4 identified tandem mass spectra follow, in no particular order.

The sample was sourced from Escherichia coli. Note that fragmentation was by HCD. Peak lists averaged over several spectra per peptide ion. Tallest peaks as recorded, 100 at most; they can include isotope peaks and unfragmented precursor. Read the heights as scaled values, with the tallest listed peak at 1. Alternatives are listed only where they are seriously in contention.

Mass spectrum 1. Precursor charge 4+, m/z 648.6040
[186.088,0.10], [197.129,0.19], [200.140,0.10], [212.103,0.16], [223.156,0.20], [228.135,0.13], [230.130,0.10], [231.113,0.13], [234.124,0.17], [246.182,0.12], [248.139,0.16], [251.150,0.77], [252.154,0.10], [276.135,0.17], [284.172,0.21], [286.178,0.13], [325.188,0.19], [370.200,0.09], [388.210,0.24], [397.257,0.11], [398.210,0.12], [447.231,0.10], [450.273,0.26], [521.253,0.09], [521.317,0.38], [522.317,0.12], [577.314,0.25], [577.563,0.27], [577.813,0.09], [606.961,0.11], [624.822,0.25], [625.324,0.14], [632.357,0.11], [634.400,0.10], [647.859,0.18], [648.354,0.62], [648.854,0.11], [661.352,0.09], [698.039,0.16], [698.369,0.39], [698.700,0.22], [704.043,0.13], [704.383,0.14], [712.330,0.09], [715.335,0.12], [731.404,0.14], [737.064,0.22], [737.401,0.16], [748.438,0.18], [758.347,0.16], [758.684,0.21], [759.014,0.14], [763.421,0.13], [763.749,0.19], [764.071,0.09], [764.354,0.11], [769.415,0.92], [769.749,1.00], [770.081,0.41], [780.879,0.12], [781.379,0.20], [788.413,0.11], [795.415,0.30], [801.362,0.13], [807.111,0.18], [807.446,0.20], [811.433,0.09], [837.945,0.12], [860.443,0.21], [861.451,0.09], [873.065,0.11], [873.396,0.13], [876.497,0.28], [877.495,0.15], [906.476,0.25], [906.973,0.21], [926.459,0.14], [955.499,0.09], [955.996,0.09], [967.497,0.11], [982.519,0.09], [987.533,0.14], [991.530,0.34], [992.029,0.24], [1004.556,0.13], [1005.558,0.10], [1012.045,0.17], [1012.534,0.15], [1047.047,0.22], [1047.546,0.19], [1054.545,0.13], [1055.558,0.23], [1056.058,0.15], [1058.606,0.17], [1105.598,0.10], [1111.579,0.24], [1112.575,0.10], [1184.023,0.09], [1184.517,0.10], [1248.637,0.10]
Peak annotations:
284.172 y2
397.257 y3
811.433 y7
926.459 y8
1111.579 y10
1248.637 y11
624.822 y11++
788.413 y14++
837.945 y15++
906.476 y16++
991.530 y18++
661.352 y18+++
1055.558 y19++
704.043 y19+++
737.064 y20+++
577.314 y21++++
807.111 y22+++
286.178 b3
982.519 y18-H2O++
1047.047 y19-NH3++
325.188 internal PVQ
632.357 internal PVQGLH
577.563 y21++++ isotope
577.813 y21++++ 2nd isotope
625.324 y11++ isotope
704.383 y19+++ isotope
737.401 y20+++ isotope
807.446 y22+++ isotope
906.973 y16++ isotope
992.029 y18++ isotope
1047.546 y19-NH3++ isotope
1056.058 y19++ isotope
1112.575 y10 isotope
Possible sequences:
#1 TALPVQGLHVDLVHGKDDVAELHK (confident)

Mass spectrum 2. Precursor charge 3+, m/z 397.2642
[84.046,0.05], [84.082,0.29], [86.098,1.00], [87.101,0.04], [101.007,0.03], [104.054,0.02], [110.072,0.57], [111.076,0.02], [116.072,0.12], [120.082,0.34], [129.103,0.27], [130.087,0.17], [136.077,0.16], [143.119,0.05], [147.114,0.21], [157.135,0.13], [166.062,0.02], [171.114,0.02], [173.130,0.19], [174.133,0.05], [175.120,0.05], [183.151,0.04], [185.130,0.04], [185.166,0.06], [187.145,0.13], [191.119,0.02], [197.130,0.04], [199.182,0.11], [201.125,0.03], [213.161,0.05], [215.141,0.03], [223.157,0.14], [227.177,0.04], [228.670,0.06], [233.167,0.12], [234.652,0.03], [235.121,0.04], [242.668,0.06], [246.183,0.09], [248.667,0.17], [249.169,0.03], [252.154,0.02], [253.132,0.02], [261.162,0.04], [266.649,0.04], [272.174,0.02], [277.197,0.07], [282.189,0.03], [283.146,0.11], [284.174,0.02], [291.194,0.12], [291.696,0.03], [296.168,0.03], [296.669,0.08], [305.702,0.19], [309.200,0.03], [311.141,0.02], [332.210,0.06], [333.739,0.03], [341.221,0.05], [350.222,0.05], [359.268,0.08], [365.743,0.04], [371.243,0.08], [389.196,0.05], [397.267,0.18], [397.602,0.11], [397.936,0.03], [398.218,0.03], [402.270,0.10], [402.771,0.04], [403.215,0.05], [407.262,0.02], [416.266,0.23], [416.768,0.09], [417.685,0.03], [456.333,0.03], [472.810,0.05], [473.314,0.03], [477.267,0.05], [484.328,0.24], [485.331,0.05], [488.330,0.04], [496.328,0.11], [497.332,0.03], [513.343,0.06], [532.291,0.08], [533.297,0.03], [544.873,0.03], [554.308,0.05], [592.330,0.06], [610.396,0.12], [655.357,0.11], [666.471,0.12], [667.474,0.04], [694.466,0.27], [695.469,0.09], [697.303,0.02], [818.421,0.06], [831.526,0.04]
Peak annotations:
147.114 y1
246.183 y2
359.268 y3
496.328 y4
248.667 y4++
488.330 y8++
544.873 y9++
215.141 b2
371.243 b3
484.328 b4
242.668 b4++
291.194 b5++
694.466 b6
831.526 b7
416.266 b7++
472.810 b8++
129.103 y1-H2O
130.087 y1-NH3
197.130 b2-H2O
282.189 b5-H2O++
407.262 b7-H2O++
513.343 b9-H2O++
187.145 a2
456.333 a4
666.471 a6
397.267 precursor+++
185.166 internal IV-CO
213.161 internal IV
350.222 internal HIV
84.082 K-NH3 immonium
86.098 L/I immonium
110.072 H immonium
87.101 L/I immonium isotope
111.076 H immonium isotope
249.169 y4++ isotope
291.696 b5++ isotope
397.602 precursor+++ isotope
397.936 precursor+++ 2nd isotope
416.768 b7++ isotope
473.314 b8++ isotope
485.331 b4 isotope
497.332 y4 isotope
667.474 a6 isotope
695.469 b6 isotope
Possible sequences:
#1 TIRLPIHIVK (confident)

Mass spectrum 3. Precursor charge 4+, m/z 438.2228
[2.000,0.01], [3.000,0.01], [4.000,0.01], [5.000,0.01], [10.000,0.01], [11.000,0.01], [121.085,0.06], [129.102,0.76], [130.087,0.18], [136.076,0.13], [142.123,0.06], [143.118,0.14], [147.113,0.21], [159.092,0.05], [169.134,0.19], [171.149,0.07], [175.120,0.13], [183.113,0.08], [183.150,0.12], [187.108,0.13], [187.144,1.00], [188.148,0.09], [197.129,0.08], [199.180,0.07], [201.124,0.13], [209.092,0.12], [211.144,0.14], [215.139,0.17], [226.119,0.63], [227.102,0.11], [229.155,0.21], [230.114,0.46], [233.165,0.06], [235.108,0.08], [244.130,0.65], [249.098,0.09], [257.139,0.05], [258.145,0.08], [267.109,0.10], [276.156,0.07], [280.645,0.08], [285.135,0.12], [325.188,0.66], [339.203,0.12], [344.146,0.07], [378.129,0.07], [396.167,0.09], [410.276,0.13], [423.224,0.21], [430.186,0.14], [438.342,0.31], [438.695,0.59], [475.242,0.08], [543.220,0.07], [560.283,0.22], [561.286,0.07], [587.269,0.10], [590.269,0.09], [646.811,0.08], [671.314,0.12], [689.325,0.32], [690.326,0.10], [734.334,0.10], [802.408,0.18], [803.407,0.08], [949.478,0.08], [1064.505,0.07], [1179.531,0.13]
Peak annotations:
147.113 y1
276.156 y2
423.224 y3
560.283 y4
280.645 y4++
689.325 y5
802.408 y6
949.478 y7
475.242 y7++
1064.505 y8
1179.531 y9
590.269 y9++
646.811 y10++
215.139 b2
129.102 y1-H2O
130.087 y1-NH3
258.145 y2-H2O
671.314 y5-H2O
197.129 b2-H2O
187.144 a2
344.146 internal IDD
378.129 internal DDF
543.220 internal EHFE
188.148 a2 isotope
561.286 y4 isotope
690.326 y5 isotope
803.407 y6 isotope
Possible sequences:
#1 TLDKIDDFIEHFEK (confident)

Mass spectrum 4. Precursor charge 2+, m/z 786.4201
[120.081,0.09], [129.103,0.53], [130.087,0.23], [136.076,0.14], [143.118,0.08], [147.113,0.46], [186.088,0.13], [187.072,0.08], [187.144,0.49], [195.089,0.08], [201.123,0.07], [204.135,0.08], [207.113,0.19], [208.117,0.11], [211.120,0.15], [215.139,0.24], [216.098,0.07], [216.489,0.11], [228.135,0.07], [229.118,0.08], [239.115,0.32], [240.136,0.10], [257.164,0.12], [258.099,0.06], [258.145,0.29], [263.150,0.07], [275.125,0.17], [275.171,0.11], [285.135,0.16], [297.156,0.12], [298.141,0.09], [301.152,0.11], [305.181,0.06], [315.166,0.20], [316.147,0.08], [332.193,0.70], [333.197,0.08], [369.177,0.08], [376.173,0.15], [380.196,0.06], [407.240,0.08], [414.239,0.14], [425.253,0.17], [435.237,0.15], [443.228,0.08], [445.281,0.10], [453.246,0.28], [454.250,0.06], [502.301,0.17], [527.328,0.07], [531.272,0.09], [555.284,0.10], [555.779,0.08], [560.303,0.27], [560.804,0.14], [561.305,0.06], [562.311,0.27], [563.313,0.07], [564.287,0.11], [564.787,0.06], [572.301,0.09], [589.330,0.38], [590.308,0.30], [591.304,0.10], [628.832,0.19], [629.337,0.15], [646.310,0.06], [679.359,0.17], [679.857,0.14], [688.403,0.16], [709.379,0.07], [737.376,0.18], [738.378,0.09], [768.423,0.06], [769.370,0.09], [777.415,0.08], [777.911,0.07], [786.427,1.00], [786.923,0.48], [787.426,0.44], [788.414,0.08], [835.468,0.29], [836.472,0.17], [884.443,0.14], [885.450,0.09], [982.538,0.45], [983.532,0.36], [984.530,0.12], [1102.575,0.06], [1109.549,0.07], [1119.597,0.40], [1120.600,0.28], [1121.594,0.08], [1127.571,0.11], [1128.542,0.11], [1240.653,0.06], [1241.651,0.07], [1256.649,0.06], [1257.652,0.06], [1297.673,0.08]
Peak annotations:
147.113 y1
275.171 y2
332.193 y3
445.281 y4
502.301 y5
589.330 y6
688.403 y7
835.468 y8
982.538 y9
1119.597 y10
560.303 y10++
1256.649 y11
628.832 y11++
679.359 y12++
215.139 b2
453.246 b4
590.308 b5
737.376 b6
884.443 b7
1127.571 b10
564.287 b10++
1240.653 b11
1297.673 b12
129.103 y1-H2O
130.087 y1-NH3
257.164 y2-H2O
258.145 y2-NH3
315.166 y3-NH3
1102.575 y10-NH3
435.237 b4-H2O
572.301 b5-H2O
1109.549 b10-H2O
555.284 b10-H2O++
187.144 a2
425.253 a4
562.311 a5
709.379 a6
777.415 precursor-H2O++
786.427 precursor++
186.088 internal GQ
211.120 internal TH-CO
228.135 internal GIG
239.115 internal TH
275.125 internal HH
285.135 internal HF
376.173 internal THH
531.272 internal HFFV
120.081 F immonium
333.197 y3 isotope
454.250 b4 isotope
555.779 b10-H2O++ isotope
560.804 y10++ isotope
561.305 y10++ 2nd isotope
563.313 a5 isotope
564.787 b10++ isotope
591.304 b5 isotope
629.337 y11++ isotope
679.857 y12++ isotope
738.378 b6 isotope
777.911 precursor-H2O++ isotope
786.923 precursor++ isotope
787.426 precursor++ 2nd isotope
836.472 y8 isotope
885.450 b7 isotope
983.532 y9 isotope
984.530 y9 2nd isotope
1120.600 y10 isotope
1121.594 y10 2nd isotope
1241.651 b11 isotope
1257.652 y11 isotope
Possible sequences:
#1 TITHHFFVSGIGQK (confident)